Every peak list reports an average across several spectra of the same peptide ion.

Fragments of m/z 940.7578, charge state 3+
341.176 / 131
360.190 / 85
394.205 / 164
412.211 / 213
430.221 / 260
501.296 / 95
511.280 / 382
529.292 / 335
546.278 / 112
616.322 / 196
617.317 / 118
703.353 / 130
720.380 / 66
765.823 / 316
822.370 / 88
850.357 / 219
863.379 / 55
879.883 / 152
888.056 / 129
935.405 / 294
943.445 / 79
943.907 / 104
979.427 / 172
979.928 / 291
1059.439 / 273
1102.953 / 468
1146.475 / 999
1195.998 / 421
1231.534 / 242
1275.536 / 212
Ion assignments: 546.28 y4 | 617.32 y5 | 765.82 y14 2+ | 822.37 y15 2+ | 879.88 y16 2+ | 943.91 y17 2+ | 979.43 y18 2+ | 1059.44 y19 2+ | 1102.95 y20 2+ | 1146.48 y21 2+ | 1196.00 y22 2+ | 1231.53 y23 2+ | 850.36 y24 3+ | 888.06 y25 3+ | 430.22 b5 | 529.29 b6 | 616.32 b7 | 703.35 b8 | 863.38 b9 | 935.41 y17-NH3 2+ | 341.18 b4-H2O | 412.21 b5-H2O | 511.28 b6-H2O | 501.30 a6 | 979.93 y18 2+ M+1
Match: ASISAVSSC[+57.0215]AQDIGSTESEADHAEIER (highly likely, 90%)
Monoisotopic mass: 2819.2516 Da
Intensity explained: 91%
Backbone bonds with an ion: 14 of 26
Order not fixed by the main ion series: A1-S2, G14-H22, E24-R27

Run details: Organism of origin: Zea mays. The data were collected using CID fragmentation.